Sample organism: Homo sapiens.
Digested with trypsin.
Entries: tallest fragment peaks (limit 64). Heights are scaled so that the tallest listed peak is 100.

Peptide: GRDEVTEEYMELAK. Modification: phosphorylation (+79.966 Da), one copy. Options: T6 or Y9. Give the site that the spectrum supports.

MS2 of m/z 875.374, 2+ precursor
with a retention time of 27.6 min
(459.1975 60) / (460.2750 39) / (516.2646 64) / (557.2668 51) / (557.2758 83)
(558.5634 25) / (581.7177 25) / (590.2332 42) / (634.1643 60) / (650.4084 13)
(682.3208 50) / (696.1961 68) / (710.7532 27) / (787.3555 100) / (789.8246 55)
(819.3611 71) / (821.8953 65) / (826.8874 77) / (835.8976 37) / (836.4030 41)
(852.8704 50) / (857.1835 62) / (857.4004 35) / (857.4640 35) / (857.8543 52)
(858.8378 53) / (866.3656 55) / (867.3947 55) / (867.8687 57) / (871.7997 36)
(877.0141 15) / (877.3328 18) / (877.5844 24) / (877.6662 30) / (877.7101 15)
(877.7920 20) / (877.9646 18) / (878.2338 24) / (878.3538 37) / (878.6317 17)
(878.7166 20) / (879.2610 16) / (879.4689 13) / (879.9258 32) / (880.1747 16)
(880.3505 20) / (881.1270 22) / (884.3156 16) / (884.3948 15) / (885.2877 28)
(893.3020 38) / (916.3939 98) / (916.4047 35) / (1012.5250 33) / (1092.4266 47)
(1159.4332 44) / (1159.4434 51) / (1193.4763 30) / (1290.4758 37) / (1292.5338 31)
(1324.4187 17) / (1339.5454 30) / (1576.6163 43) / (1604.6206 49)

The modification is located at Y9, i.e. GRDEVTEEY(ph)MELAK. It is Y9, and not T6, that fits b7 at 787.3555, b8 at 916.4047 and y8 at 1092.4266.

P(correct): 0.99
Fragment assignments:
460.2750: y4
557.2668: b5
787.3555: b7
866.3656: prec-H2O++
916.4047: b8
1092.4266: y8
1159.4332: b9
1193.4763: y9
1290.4758: b10
1292.5338: y10